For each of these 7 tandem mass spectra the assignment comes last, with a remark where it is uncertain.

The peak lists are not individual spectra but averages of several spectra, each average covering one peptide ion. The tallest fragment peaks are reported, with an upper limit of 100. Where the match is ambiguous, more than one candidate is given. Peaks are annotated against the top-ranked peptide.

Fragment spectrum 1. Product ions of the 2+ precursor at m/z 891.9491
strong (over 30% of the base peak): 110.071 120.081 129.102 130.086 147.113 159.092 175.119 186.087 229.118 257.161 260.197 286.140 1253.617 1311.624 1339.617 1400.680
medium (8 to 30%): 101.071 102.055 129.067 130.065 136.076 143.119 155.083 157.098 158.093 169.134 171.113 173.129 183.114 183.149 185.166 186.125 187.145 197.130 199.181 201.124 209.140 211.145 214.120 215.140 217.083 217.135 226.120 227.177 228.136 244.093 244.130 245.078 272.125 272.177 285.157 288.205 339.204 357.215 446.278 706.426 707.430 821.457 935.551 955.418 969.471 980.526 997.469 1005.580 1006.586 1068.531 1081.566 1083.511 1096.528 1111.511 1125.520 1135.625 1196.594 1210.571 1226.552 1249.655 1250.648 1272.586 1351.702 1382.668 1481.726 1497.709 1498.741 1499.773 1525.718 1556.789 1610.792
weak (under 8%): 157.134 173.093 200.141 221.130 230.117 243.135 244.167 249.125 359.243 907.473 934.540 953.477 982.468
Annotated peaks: 120.081 immonium F, 175.119 y(1), 257.161 a(4), 186.087 b(3), 136.076 immonium Y, 1498.741 y(13), 706.426 y(6), 285.157 b(4), 102.055 immonium E, 821.457 y(7), 101.071 a(2), 1481.726 y(13)-NH3, 214.120 int. GGV, 1005.580 y(9), 158.093 a(3), 129.067 b(2), 1249.655 y(11), 288.205 y(2), 359.243 y(3), 934.540 y(8)
Proposed sequence: AGGVF(deam)TDEAIDAYIALR - very strong, 99%
Theoretical neutral mass: 1781.8836 Da
Backbone bonds with an ion: 11 of 16

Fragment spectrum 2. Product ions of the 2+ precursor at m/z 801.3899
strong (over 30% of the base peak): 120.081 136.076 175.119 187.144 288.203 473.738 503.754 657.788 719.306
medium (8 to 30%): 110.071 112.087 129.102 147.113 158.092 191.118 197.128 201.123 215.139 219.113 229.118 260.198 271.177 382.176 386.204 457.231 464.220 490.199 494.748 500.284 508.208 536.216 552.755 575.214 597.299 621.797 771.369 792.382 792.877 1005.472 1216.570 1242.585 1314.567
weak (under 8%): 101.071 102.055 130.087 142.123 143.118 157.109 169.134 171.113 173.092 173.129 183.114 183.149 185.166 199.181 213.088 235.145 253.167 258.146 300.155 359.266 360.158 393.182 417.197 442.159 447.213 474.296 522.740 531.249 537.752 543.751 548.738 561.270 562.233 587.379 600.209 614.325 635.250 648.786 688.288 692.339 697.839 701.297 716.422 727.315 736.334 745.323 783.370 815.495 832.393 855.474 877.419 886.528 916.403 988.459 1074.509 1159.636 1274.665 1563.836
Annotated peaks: 288.203 y(2), 175.119 y(1), 136.076 immonium Y, 120.081 immonium F, 597.299 y(5)-NH3, 386.204 y(3)-NH3, 219.113 b(2), 191.118 a(2), 552.755 y(9)-NH3^2, 158.092 y(1)-NH3, 500.284 y(4), 792.877 prec-NH3^2, 792.382 prec-H2O^2, 1314.567 b(11), 112.087 immonium R-NH3, 382.176 b(3), 271.177 y(2)-NH3, 561.270 y(9)^2, 101.071 immonium Q, 157.109 y(1)-H2O, 855.474 y(7), 692.339 y(11)^2, 988.459 b(8), 614.325 y(5)
Proposed sequence: FAYVDILQNPDIR and a potassium ion in place of a proton (+37.956 Da), position not fixed by the fragments - very strong, 99%

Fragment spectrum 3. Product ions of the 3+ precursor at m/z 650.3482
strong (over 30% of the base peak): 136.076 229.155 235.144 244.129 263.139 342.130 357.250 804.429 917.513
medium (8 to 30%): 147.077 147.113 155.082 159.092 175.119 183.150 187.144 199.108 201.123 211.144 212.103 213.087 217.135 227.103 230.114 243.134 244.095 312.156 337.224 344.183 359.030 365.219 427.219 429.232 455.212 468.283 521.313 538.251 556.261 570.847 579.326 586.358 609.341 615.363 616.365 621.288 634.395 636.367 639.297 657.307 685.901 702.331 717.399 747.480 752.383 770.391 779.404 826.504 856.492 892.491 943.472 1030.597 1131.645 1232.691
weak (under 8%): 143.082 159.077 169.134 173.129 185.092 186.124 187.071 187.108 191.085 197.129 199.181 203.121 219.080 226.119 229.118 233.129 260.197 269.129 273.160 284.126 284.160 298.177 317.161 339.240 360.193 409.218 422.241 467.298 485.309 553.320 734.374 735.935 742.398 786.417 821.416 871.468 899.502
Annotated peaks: 235.144 a(2), 136.076 immonium Y, 804.429 y(7), 357.250 y(3), 342.130 int. PED, 917.513 y(8), 263.139 b(2), 455.212 int. PEDI, 586.358 y(5), 717.399 y(6), 147.113 y(1), 1232.691 y(11), 657.307 int. PEDITT, 556.261 int. PEDIT, 468.283 y(4)-NH3, 1131.645 y(10), 1030.597 y(9), 786.417 y(7)-H2O, 467.298 y(4)-H2O, 260.197 y(2), 360.193 b(3), 485.309 y(4), 899.502 y(8)-H2O, 339.240 y(3)-H2O
Proposed sequence: YVPEDITTLLSMTQPLK - very strong, 99%
Theoretical neutral mass: 1948.0227 Da
Backbone bonds with an ion: 13 of 16

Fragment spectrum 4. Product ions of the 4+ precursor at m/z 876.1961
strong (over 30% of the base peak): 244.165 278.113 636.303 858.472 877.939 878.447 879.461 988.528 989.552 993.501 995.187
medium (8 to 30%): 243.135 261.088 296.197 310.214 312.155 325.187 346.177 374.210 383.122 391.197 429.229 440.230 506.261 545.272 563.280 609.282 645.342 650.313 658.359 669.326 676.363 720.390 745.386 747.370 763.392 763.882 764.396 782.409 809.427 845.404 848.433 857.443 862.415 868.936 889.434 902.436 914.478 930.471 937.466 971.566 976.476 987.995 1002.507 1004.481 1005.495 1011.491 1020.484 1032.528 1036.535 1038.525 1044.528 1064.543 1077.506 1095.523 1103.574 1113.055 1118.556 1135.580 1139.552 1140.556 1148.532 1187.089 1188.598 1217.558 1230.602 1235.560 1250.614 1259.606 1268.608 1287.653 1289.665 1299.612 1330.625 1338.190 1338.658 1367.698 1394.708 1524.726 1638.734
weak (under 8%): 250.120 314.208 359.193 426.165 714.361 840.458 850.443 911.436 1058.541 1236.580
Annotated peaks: 878.447 b(15)-NH3^2 13C, 278.113 b(2), 877.939 b(15)-NH3^2, 993.501 y(8)-H2O, 745.386 b(19)^3, 857.443 y(14)-NH3^2, 1367.698 y(11), 1044.528 y(17)^2, 1011.491 y(8), 1268.608 y(10), 261.088 b(2)-NH3, 1140.556 y(9), 391.197 b(3), 809.427 y(13)^2, 764.396 b(13)-NH3^2 13C, 848.433 y(7), 1002.507 b(17)-H2O^2, 296.197 int. VIT-H2O, 930.471 b(8), 763.392 b(13)-H2O^2, 1250.614 b(11)-NH3, 914.478 y(15)^2, 763.882 b(13)-NH3^2, 310.214 int. PVI, 506.261 y(8)^2, 314.208 int. VIT, 250.120 a(2)
Proposed sequence: YNIEPVITLSHFEMPLHLVQQ(deam)YGSWTNRK - moderate, 70% or YNIEPVITLSHFEMPLHLVQ(deam)QYGSWTNRK - very weak, 20%

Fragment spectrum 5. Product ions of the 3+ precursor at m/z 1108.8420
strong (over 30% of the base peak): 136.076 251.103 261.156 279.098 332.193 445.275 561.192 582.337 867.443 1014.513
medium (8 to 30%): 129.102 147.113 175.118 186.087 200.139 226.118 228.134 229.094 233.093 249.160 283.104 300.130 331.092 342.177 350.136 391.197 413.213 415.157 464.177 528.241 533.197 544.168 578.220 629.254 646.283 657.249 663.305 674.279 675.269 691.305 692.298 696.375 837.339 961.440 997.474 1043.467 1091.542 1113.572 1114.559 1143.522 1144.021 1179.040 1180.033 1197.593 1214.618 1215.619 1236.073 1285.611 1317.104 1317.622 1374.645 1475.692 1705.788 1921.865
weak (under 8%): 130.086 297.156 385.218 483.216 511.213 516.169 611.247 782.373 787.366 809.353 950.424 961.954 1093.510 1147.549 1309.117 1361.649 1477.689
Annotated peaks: 279.098 b(2), 136.076 immonium Y, 332.193 y(3), 1014.513 y(9), 867.443 y(8), 261.156 y(2), 582.337 y(5), 251.103 a(2), 445.275 y(4), 561.192 b(5)-NH3, 350.136 b(3), 1317.622 y(23)^2, 674.279 b(6)-NH3, 129.102 y(1)-H2O, 147.113 y(1), 691.305 b(6), 578.220 b(5), 229.094 int. NN, 1215.619 y(11) 13C, 300.130 int. ANN, 200.139 int. NI-CO, 1144.021 y(20)^2, 1214.618 y(11), 1114.559 y(10) 13C, 464.177 b(4), 342.177 int. NNI, 1236.073 y(22)^2, 228.134 int. NI, 1113.572 y(10), 413.213 int. ANNI, 186.087 int. AN, 1285.611 y(23)-CH4SO^2, 997.474 y(9)-NH3, 415.157 int. DANN, 837.339 b(7)-NH3, 1705.788 y(15), 391.197 int. NIY, 1921.865 y(17), 696.375 y(6), 1197.593 y(11)-NH3, 961.440 y(17)^2, 663.305 a(6), 1093.510 y(19)^2, 1361.649 y(12), 1309.117 y(23)-NH3^2, 130.086 y(1)-NH3, 961.954 y(17)^2 13C, 950.424 b(8)-NH3
Proposed sequence: YDANNIYLATTYSETQN(deam)M(ox)TVFGNNHIANK - weak, 60% or YDANNIYLATTYSETQ(deam)NM(ox)TVFGNNHIANK - very weak, 35%

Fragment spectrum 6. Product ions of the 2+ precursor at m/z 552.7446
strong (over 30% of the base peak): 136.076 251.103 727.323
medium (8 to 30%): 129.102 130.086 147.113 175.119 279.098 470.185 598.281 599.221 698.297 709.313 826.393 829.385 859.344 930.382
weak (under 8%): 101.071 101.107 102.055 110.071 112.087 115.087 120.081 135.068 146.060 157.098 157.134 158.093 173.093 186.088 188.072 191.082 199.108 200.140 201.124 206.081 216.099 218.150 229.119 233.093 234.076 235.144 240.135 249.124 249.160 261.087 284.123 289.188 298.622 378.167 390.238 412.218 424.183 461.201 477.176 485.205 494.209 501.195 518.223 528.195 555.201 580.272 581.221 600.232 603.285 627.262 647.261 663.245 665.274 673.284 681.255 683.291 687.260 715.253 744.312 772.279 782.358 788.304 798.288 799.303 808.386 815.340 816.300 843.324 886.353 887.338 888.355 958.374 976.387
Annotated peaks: 251.103 a(2), 136.076 immonium Y, 727.323 y(7), 826.393 y(8), 147.113 y(1), 130.086 y(1)-NH3, 129.102 y(1)-H2O, 279.098 b(2), 859.344 a(8), 598.281 y(6), 930.382 a(9), 709.313 y(7)-H2O, 218.150 y(2), 816.300 b(7), 788.304 a(7), 887.338 b(8), 715.253 b(6), 201.124 y(2)-NH3, 798.288 b(7)-H2O, 808.386 y(8)-H2O, 580.272 y(6)-H2O, 200.140 y(2)-H2O, 888.355 b(8) 13C, 102.055 immonium E, 101.107 immonium K, 229.119 int. VE, 289.188 y(3), 799.303 b(7)-H2O 13C, 958.374 b(9), 261.087 b(2)-H2O, 378.167 b(3), 687.260 a(6), 390.238 y(4), 173.093 int. TA
Proposed sequence: DYVEGETAAK + a sodium ion in place of a proton (+21.982 Da) (site open) - very strong, 99%

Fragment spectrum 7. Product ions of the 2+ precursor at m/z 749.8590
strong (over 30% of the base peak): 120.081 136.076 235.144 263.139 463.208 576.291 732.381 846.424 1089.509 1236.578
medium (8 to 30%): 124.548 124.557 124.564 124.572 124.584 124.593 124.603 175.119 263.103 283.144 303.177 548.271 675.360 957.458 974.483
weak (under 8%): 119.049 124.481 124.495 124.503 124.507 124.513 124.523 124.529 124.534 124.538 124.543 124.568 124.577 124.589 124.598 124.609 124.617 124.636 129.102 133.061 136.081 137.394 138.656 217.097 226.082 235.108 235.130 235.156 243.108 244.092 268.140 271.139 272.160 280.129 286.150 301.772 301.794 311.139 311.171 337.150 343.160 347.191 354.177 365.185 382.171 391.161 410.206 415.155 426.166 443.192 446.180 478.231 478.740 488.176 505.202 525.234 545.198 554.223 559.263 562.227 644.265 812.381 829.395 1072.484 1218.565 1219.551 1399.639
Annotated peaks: 136.076 immonium Y, 235.144 a(2), 263.139 b(2), 576.291 y(4), 732.381 y(6), 120.081 immonium F, 846.424 y(7), 1089.509 y(9), 1236.578 y(10), 463.208 y(3), 974.483 y(8), 957.458 y(8)-NH3, 283.144 int. YF-CO, 303.177 y(2), 175.119 y(1), 675.360 y(5), 263.103 int. FD, 391.161 int. FDQ, 426.166 int. YFD, 1072.484 y(9)-NH3, 311.139 int. YF, 235.108 int. FD-CO, 1219.551 y(10)-NH3, 829.395 y(7)-NH3, 244.092 int. DQ, 446.180 y(3)-NH3, 525.234 b(4), 559.263 y(4)-NH3, 1399.639 y(11), 243.108 int. QN, 286.150 y(2)-NH3, 410.206 b(3), 271.139 int. NGV, 554.223 int. YFDQ, 1218.565 y(10)-H2O, 505.202 int. FDQN, 415.155 int. DQNG
Proposed sequence: VYFDQNGVLC(cam)QR - very strong, 99%
Theoretical neutral mass: 1497.7034 Da
Backbone bonds with an ion: 11 of 11

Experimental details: organism=Escherichia coli. Fragmented using HCD.